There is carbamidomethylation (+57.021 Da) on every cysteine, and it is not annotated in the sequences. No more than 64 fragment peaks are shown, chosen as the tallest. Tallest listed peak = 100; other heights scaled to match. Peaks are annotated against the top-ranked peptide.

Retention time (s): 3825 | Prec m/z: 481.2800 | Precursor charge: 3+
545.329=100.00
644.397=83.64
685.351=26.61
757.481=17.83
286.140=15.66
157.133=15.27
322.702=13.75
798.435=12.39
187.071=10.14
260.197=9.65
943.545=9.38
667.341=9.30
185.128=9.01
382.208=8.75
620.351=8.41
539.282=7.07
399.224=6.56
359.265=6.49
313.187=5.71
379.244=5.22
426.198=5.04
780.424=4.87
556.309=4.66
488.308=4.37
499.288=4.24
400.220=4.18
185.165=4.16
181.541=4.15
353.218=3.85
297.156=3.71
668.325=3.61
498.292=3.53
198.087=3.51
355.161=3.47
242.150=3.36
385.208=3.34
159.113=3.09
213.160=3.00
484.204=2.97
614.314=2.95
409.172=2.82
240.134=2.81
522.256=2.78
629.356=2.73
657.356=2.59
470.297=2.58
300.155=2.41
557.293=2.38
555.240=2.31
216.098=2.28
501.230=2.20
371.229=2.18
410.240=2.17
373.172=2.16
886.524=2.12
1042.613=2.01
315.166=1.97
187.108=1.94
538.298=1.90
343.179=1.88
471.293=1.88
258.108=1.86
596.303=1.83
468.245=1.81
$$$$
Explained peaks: 260.197 is y2 | 359.265 is y3 | 488.308 is y4 | 545.329 is y5 | 644.397 is y6 | 322.702 is y6^2+ | 757.481 is y7 | 379.244 is y7^2+ | 886.524 is y8 | 943.545 is y9 | 1042.613 is y10 | 629.356 is y12^2+ | 185.128 is b2 | 313.187 is b3 | 400.220 is b4 | 499.288 is b5 | 556.309 is b6 | 685.351 is b7 | 798.435 is b8 | 470.297 is y4-18 | 620.351 is y12-18^2+ | 382.208 is b4-18 | 538.298 is b6-18 | 539.282 is b6-17 | 667.341 is b7-18 | 668.325 is b7-17 | 780.424 is b8-18 | 157.133 is a2 | 471.293 is a5 | 657.356 is a7 | 159.113 is SV-28 internal | 185.165 is IV-28 internal | 187.071 is GQ(deam) internal | 187.108 is SV internal | 198.087 is QS-18 internal | 213.160 is IV internal | 216.098 is QS internal | 242.150 is LQ internal | 286.140 is VGQ(deam) internal | 297.156 is QSV-18 internal | 300.155 is GQ(deam)I internal | 315.166 is QSV internal | 373.172 is SVGQ(deam) internal | 385.208 is VGEV internal | 399.224 is VGQ(deam)I internal
Interpretation: ALQSVGQ(deam)IVGEVLK (99%)
Chemical formula: C64H112N16O21
Error: -0.4 ppm
Bond coverage: 11 of 13
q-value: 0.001
Protein: 26S proteasome regulatory subunit 10B (PSMC6, P62333)
Location: 49-62
Taxon: Homo sapiens

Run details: Origin (species): Homo sapiens. The sample: treatment: in situ SDA crosslinking with UV; fraction: SEC fraction 8. Proteolytic enzyme: trypsin. Mass spectrometer: Orbitrap Eclipse.